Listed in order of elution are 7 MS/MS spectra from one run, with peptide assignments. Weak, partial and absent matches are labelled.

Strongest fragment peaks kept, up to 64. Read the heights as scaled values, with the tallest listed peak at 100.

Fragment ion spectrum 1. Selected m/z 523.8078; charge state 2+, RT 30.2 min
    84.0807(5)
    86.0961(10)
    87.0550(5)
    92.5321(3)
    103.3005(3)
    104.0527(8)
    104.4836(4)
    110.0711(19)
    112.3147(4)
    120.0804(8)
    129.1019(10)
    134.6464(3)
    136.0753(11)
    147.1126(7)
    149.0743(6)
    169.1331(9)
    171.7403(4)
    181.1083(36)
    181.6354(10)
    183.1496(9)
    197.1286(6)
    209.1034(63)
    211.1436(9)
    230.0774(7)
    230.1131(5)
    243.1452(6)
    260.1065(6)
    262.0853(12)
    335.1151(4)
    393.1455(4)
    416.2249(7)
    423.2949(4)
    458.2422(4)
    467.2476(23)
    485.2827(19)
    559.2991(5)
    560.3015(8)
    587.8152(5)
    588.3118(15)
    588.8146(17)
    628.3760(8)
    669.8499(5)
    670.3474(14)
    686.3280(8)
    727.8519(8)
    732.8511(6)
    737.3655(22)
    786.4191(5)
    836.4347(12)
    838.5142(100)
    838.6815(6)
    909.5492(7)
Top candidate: HAPILVGPSR
Est. probability: 65%
Lower-ranked matches: none in contention
Fragment annotation:
    84.0807(5) unknown
    86.0961(10) imm L/I
    87.0550(5) unknown
    92.5321(3) unknown
    103.3005(3) unknown
    104.0527(8) unknown
    104.4836(4) unknown
    110.0711(19) imm H
    112.3147(4) unknown
    120.0804(8) unknown
    129.1019(10) unknown
    134.6464(3) unknown
    136.0753(11) unknown
    147.1126(7) unknown
    149.0743(6) unknown
    169.1331(9) unknown
    171.7403(4) unknown
    181.1083(36) a2
    181.6354(10) unknown
    183.1496(9) int(PI-28)
    197.1286(6) unknown
    209.1034(63) b2
    211.1436(9) int(PI)
    230.0774(7) unknown
    230.1131(5) unknown
    243.1452(6) unknown
    260.1065(6) unknown
    262.0853(12) unknown
    335.1151(4) unknown
    393.1455(4) unknown
    416.2249(7) y4
    423.2949(4) int(PILV)
    458.2422(4) unknown
    467.2476(23) unknown
    485.2827(19) unknown
    559.2991(5) unknown
    560.3015(8) unknown
    587.8152(5) unknown
    588.3118(15) unknown
    588.8146(17) unknown
    628.3760(8) y6
    669.8499(5) unknown
    670.3474(14) unknown
    686.3280(8) unknown
    727.8519(8) unknown
    732.8511(6) unknown
    737.3655(22) unknown
    786.4191(5) unknown
    836.4347(12) unknown
    838.5142(100) y8
    838.6815(6) unknown
    909.5492(7) y9

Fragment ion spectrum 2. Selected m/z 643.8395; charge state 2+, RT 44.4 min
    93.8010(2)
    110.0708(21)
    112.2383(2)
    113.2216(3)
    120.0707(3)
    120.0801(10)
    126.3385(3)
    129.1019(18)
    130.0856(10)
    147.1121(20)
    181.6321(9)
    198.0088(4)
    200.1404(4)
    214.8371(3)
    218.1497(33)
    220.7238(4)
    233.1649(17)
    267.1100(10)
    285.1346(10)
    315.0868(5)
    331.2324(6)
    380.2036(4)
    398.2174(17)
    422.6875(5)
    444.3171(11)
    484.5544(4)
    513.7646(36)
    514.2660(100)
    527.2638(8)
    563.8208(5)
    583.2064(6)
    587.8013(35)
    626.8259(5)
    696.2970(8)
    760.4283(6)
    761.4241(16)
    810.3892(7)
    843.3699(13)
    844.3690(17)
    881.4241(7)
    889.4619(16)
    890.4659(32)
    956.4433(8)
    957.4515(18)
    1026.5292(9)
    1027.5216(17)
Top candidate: IFHENSDLLAK
Est. probability: 99%
Lower-ranked matches: none in contention
Modifications: none | Error: -1.7 ppm | Share of listed intensity explained: 47% | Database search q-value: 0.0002 | Source protein: DNA-directed RNA polymerase subunit beta'' (rpoC2, P56764)
Fragment annotation:
    93.8010(2) unknown
    110.0708(21) imm H
    112.2383(2) unknown
    113.2216(3) unknown
    120.0707(3) unknown
    120.0801(10) imm F
    126.3385(3) unknown
    129.1019(18) y1-18
    130.0856(10) y1-17
    147.1121(20) y1
    181.6321(9) unknown
    198.0088(4) unknown
    200.1404(4) y2-18
    214.8371(3) unknown
    218.1497(33) y2
    220.7238(4) unknown
    233.1649(17) a2
    267.1100(10) int(HE)
    285.1346(10) int(FH)
    315.0868(5) unknown
    331.2324(6) y3
    380.2036(4) b3-18
    398.2174(17) b3
    422.6875(5) unknown
    444.3171(11) y4
    484.5544(4) unknown
    513.7646(36) y9^2
    514.2660(100) unknown
    527.2638(8) b4
    563.8208(5) unknown
    583.2064(6) unknown
    587.8013(35) unknown
    626.8259(5) unknown
    696.2970(8) unknown
    760.4283(6) y7
    761.4241(16) unknown
    810.3892(7) unknown
    843.3699(13) b7
    844.3690(17) unknown
    881.4241(7) unknown
    889.4619(16) y8
    890.4659(32) unknown
    956.4433(8) b8
    957.4515(18) unknown
    1026.5292(9) y9
    1027.5216(17) unknown

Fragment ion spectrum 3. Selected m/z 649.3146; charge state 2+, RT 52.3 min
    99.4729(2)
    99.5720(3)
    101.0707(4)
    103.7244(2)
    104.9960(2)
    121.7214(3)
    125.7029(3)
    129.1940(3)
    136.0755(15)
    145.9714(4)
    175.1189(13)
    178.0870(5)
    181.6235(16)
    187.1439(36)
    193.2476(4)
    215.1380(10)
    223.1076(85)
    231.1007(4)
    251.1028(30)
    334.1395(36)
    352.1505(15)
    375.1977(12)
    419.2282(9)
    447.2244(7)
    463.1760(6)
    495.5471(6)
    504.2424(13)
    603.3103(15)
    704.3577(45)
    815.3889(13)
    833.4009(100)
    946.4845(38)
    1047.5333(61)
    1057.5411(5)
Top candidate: SYTIETVEAER
Est. probability: 99%
Lower-ranked matches: none in contention
Modifications: none | Error: -3.9 ppm | Share of listed intensity explained: 87% | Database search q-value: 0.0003
Fragment annotation:
    99.4729(2) unknown
    99.5720(3) unknown
    101.0707(4) unknown
    103.7244(2) unknown
    104.9960(2) unknown
    121.7214(3) unknown
    125.7029(3) unknown
    129.1940(3) unknown
    136.0755(15) imm Y
    145.9714(4) unknown
    175.1189(13) y1
    178.0870(5) unknown
    181.6235(16) unknown
    187.1439(36) int(TI-28)
    193.2476(4) unknown
    215.1380(10) int(TI)
    223.1076(85) a2
    231.1007(4) unknown
    251.1028(30) b2
    334.1395(36) b3-18
    352.1505(15) b3
    375.1977(12) y3
    419.2282(9) unknown
    447.2244(7) b4-18
    463.1760(6) unknown
    495.5471(6) unknown
    504.2424(13) y4
    603.3103(15) y5
    704.3577(45) y6
    815.3889(13) y7-18
    833.4009(100) y7
    946.4845(38) y8
    1047.5333(61) y9
    1057.5411(5) unknown

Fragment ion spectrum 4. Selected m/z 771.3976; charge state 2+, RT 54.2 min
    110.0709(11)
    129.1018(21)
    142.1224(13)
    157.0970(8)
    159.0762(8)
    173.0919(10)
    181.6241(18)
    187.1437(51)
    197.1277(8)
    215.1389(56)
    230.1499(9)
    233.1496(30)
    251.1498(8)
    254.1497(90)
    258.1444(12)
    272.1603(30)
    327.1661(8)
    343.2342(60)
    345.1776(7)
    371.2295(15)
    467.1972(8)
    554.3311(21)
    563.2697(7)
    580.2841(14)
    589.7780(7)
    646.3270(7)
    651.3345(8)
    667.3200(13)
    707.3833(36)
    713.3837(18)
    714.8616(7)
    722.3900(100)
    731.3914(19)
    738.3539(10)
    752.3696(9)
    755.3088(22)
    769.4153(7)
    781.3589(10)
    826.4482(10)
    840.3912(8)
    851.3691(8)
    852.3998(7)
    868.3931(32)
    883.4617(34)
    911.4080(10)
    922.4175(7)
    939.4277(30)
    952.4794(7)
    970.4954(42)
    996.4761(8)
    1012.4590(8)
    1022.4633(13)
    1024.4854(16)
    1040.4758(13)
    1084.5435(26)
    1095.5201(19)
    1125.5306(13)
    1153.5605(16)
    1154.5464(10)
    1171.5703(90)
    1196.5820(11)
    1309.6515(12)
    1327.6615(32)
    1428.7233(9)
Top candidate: ITGVSNSGGSQHLATL
Est. probability: 99%
Lower-ranked matches: none in contention
Modifications: none | Error: -2.5 ppm | Share of listed intensity explained: 60% | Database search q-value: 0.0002 | Source protein: Protein transport protein SEC13 homolog A (SEC13A, Q9SRI1)
Fragment annotation:
    110.0709(11) imm H
    129.1018(21) int(GV-28)
    142.1224(13) unknown
    157.0970(8) int(GV)
    159.0762(8) int(TG)
    173.0919(10) int(AT)
    181.6241(18) unknown
    187.1437(51) a2
    197.1277(8) b2-18
    215.1389(56) b2
    230.1499(9) unknown
    233.1496(30) y2
    251.1498(8) int(HL)
    254.1497(90) b3-18
    258.1444(12) int(TGV)
    272.1603(30) b3
    327.1661(8) unknown
    343.2342(60) a4
    345.1776(7) int(TGVS)
    371.2295(15) b4
    467.1972(8) unknown
    554.3311(21) y5
    563.2697(7) b12^2
    580.2841(14) unknown
    589.7780(7) unknown
    646.3270(7) b14-18^2
    651.3345(8) unknown
    667.3200(13) unknown
    707.3833(36) unknown
    713.3837(18) unknown
    714.8616(7) y15^2
    722.3900(100) unknown
    731.3914(19) unknown
    738.3539(10) unknown
    752.3696(9) unknown
    755.3088(22) unknown
    769.4153(7) y7
    781.3589(10) unknown
    826.4482(10) y8
    840.3912(8) unknown
    851.3691(8) unknown
    852.3998(7) unknown
    868.3931(32) unknown
    883.4617(34) y9
    911.4080(10) unknown
    922.4175(7) unknown
    939.4277(30) unknown
    952.4794(7) y10-18
    970.4954(42) y10
    996.4761(8) unknown
    1012.4590(8) unknown
    1022.4633(13) unknown
    1024.4854(16) unknown
    1040.4758(13) unknown
    1084.5435(26) y11
    1095.5201(19) unknown
    1125.5306(13) b12
    1153.5605(16) y12-18
    1154.5464(10) y12-17
    1171.5703(90) y12
    1196.5820(11) unknown
    1309.6515(12) b14
    1327.6615(32) y14
    1428.7233(9) y15

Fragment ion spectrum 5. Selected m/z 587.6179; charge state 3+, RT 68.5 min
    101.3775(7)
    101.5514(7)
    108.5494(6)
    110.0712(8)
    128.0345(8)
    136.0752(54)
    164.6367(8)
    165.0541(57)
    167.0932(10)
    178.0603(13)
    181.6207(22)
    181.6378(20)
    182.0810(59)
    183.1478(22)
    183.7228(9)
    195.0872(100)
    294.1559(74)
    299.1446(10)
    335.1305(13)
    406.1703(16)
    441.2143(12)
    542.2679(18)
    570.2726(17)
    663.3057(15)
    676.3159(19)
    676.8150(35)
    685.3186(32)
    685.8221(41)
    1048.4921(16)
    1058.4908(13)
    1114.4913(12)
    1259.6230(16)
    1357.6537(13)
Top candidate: GHVFEEMQRPGTPLY
Est. probability: 90%
Lower-ranked matches: none in contention
Modifications: none | Error: -1.9 ppm | Share of listed intensity explained: 51% | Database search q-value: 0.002
Fragment annotation:
    101.3775(7) unknown
    101.5514(7) unknown
    108.5494(6) unknown
    110.0712(8) imm H
    128.0345(8) unknown
    136.0752(54) imm Y
    164.6367(8) unknown
    165.0541(57) unknown
    167.0932(10) a2
    178.0603(13) unknown
    181.6207(22) unknown
    181.6378(20) unknown
    182.0810(59) y1
    183.1478(22) unknown
    183.7228(9) unknown
    195.0872(100) b2
    294.1559(74) b3
    299.1446(10) unknown
    335.1305(13) unknown
    406.1703(16) unknown
    441.2143(12) unknown
    542.2679(18) unknown
    570.2726(17) unknown
    663.3057(15) unknown
    676.3159(19) b12-18^2
    676.8150(35) unknown
    685.3186(32) b12^2
    685.8221(41) b12^2 13C
    1048.4921(16) unknown
    1058.4908(13) unknown
    1114.4913(12) unknown
    1259.6230(16) unknown
    1357.6537(13) unknown

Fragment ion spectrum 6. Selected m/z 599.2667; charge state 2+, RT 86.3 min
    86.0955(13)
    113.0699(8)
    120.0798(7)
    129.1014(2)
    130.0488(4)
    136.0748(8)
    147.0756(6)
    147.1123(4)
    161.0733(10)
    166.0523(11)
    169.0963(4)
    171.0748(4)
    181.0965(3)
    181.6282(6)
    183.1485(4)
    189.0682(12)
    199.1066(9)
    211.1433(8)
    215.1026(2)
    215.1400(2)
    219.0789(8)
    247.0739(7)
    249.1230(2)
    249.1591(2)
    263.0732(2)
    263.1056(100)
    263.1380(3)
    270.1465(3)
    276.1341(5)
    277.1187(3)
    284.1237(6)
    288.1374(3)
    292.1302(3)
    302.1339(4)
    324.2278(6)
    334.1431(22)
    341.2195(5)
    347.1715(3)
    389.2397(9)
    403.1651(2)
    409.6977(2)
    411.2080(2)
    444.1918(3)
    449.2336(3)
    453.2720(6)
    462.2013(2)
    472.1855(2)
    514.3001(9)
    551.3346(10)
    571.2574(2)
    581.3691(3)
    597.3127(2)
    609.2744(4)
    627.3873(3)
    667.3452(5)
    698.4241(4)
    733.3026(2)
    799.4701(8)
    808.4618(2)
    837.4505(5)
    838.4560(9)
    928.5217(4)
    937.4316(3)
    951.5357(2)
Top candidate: GMVDSVFQAPM(ox)
Est. probability: 99%
Lower-ranked matches: none in contention
Modifications: oxidation on M11 | Error: -1.4 ppm | Share of listed intensity explained: 51% | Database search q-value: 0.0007
Fragment annotation:
    86.0955(13) unknown
    113.0699(8) unknown
    120.0798(7) imm F
    129.1014(2) unknown
    130.0488(4) unknown
    136.0748(8) unknown
    147.0756(6) unknown
    147.1123(4) unknown
    161.0733(10) a2
    166.0523(11) y1
    169.0963(4) int(AP)
    171.0748(4) unknown
    181.0965(3) unknown
    181.6282(6) unknown
    183.1485(4) unknown
    189.0682(12) b2
    199.1066(9) y2-64
    211.1433(8) unknown
    215.1026(2) int(VD)
    215.1400(2) unknown
    219.0789(8) unknown
    247.0739(7) unknown
    249.1230(2) unknown
    249.1591(2) unknown
    263.0732(2) unknown
    263.1056(100) y2
    263.1380(3) unknown
    270.1465(3) y3-64
    276.1341(5) int(FQ)
    277.1187(3) unknown
    284.1237(6) int(VDS-18)
    288.1374(3) b3
    292.1302(3) unknown
    302.1339(4) int(VDS)
    324.2278(6) unknown
    334.1431(22) y3
    341.2195(5) unknown
    347.1715(3) int(FQA)
    389.2397(9) unknown
    403.1651(2) b4
    409.6977(2) unknown
    411.2080(2) unknown
    444.1918(3) y4-18
    449.2336(3) unknown
    453.2720(6) unknown
    462.2013(2) y4
    472.1855(2) b5-18
    514.3001(9) unknown
    551.3346(10) unknown
    571.2574(2) b6-18
    581.3691(3) unknown
    597.3127(2) unknown
    609.2744(4) y5
    627.3873(3) unknown
    667.3452(5) unknown
    698.4241(4) unknown
    733.3026(2) unknown
    799.4701(8) unknown
    808.4618(2) unknown
    837.4505(5) unknown
    838.4560(9) unknown
    928.5217(4) unknown
    937.4316(3) unknown
    951.5357(2) unknown

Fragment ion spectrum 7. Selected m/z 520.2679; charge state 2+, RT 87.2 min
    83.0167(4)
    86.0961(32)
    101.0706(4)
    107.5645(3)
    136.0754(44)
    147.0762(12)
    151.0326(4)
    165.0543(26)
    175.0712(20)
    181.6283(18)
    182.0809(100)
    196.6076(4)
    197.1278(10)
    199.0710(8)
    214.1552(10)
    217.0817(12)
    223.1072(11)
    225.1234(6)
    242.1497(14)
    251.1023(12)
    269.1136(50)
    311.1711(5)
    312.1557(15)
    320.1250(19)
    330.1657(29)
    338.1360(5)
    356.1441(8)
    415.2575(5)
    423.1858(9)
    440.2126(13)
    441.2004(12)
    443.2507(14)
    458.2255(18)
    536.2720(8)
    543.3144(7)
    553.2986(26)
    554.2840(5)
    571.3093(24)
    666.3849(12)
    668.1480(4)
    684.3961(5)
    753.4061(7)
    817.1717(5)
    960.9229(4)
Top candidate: QLSELISSY
Est. probability: 99%
Lower-ranked matches: none in contention
Modifications: none | Error: -2.0 ppm | Share of listed intensity explained: 80% | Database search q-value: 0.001
Fragment annotation:
    83.0167(4) unknown
    86.0961(32) imm L/I
    101.0706(4) a1
    107.5645(3) unknown
    136.0754(44) imm Y
    147.0762(12) int(SS-28)
    151.0326(4) unknown
    165.0543(26) unknown
    175.0712(20) int(SS)
    181.6283(18) unknown
    182.0809(100) y1
    196.6076(4) unknown
    197.1278(10) unknown
    199.0710(8) int(SE-18)
    214.1552(10) a2
    217.0817(12) int(SE)
    223.1072(11) unknown
    225.1234(6) b2-17
    242.1497(14) b2
    251.1023(12) y2-18
    269.1136(50) y2
    311.1711(5) b3-18
    312.1557(15) b3-17
    320.1250(19) unknown
    330.1657(29) int(LSE)
    338.1360(5) y3-18
    356.1441(8) y3
    415.2575(5) unknown
    423.1858(9) unknown
    440.2126(13) b4-18
    441.2004(12) b4-17
    443.2507(14) int(LSEL)
    458.2255(18) b4
    536.2720(8) unknown
    543.3144(7) a5
    553.2986(26) b5-18
    554.2840(5) b5-17
    571.3093(24) b5
    666.3849(12) b6-18
    668.1480(4) unknown
    684.3961(5) b6
    753.4061(7) b7-18
    817.1717(5) unknown
    960.9229(4) unknown

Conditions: Species of origin: Arabidopsis thaliana. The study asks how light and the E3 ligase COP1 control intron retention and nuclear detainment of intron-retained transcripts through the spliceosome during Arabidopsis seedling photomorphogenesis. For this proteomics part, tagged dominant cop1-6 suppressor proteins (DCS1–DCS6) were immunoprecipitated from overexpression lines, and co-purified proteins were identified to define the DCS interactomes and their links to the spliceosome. The proteins had been digested by trypsin. The instrument was Orbitrap Fusion, and the fragmentation method was HCD.